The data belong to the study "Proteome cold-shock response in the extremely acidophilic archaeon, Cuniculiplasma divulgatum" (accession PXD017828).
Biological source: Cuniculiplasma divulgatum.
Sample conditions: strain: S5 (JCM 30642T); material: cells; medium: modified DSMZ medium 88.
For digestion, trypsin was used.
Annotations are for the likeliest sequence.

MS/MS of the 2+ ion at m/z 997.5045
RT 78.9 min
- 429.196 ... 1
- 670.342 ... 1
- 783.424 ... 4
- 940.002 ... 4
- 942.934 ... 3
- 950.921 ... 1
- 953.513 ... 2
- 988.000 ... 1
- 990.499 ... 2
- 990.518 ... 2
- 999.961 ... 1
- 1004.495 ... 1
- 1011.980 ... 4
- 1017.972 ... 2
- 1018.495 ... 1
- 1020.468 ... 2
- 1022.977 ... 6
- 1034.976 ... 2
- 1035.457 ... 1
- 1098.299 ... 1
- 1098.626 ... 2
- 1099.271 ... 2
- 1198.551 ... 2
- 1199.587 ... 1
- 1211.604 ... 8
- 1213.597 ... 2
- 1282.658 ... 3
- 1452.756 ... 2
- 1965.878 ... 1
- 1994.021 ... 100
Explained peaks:
- y9, 1211.604
- y11, 1452.756
- b4, 429.196
- b6, 670.342
- b7, 783.424
- prec, 1994.021
Matches:
1. EADLIQLPYLEEIYER	high, 90%
Molecular formula: C91H140N20O30
Monoisotopic mass: 1993.0044 Da
Mass error: -5.0 ppm
Bonds covered: 4 of 15
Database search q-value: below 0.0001
Precursor neutral mass: 1992.994 Da